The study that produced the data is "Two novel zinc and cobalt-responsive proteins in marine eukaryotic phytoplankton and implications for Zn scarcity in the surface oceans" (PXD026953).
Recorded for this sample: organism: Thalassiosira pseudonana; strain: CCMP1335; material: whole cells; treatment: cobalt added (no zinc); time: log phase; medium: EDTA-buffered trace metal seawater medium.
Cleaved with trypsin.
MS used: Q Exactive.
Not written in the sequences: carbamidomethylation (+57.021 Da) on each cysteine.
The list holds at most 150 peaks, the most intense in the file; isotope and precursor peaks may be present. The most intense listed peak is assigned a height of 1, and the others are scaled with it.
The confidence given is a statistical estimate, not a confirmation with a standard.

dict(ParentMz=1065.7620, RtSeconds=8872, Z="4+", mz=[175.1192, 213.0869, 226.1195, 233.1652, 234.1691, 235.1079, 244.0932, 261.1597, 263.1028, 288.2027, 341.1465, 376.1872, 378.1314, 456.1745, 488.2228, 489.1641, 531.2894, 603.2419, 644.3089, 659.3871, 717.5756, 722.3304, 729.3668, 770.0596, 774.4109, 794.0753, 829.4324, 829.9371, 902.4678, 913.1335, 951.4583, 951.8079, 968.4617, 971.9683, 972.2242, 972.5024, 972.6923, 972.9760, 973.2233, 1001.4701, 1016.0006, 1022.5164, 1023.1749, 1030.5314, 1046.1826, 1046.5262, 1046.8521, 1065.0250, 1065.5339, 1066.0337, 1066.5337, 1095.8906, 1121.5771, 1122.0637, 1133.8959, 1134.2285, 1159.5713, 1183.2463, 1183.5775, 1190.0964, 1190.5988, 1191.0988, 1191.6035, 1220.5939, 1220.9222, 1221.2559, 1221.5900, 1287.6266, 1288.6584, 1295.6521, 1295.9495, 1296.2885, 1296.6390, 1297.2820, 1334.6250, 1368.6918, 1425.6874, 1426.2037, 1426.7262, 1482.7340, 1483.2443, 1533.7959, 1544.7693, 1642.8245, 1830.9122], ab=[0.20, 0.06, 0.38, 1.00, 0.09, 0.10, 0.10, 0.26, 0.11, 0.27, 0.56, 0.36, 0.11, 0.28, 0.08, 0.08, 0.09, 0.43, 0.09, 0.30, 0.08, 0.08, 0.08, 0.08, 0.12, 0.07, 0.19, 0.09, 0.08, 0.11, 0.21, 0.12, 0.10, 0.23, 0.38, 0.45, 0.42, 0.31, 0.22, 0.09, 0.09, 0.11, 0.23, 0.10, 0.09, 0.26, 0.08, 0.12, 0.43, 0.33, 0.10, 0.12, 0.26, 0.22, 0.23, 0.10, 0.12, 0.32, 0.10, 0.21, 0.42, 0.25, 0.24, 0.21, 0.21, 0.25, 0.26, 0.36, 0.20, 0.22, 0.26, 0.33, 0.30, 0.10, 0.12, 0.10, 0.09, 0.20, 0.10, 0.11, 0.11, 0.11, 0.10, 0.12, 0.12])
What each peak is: 175.1192 y1 | 288.2027 y2 | 531.2894 y4 | 659.3871 y5 | 774.4109 y6 | 902.4678 y7 | 1030.5314 y8 | 1159.5713 y9 | 1287.6266 y11 | 644.3089 y11++ | 729.3668 y13++ | 1544.7693 y14 | 829.4324 y15++ | 1121.5771 y20++ | 1190.0964 y21++ | 1425.6874 y25++ | 1220.5939 y32+++ | 971.9683 y34++++ | 261.1597 b2 | 376.1872 b3 | 233.1652 a2 | 341.1465 internal DPQ | 378.1314 internal DFD | 456.1745 internal DPQD | 603.2419 internal PQDFD | 234.1691 a2 13C | 829.9371 y15++ 13C | 972.2242 y34++++ 13C | 1190.5988 y21++ 13C | 1191.0988 y21++ 13C2 | 1191.6035 y21++ 13C3 | 1220.9222 y32+++ 13C | 1221.2559 y32+++ 13C2 | 1221.5900 y32+++ 13C3
Leading candidate: FIDPQDFDFATLDENIHLVEQDLSGLGAEQQDKNELR - 0.99
Modified residues: none | Chemical formula: C186H283N49O66 | Calculated mass: 4259.0295 Da | Matched intensity: 49% | Order taken from the database: F1-I2, P4-Q5, D6-L12, D13-I16, L18-D22, G25-L26, G27-A28, N34-E35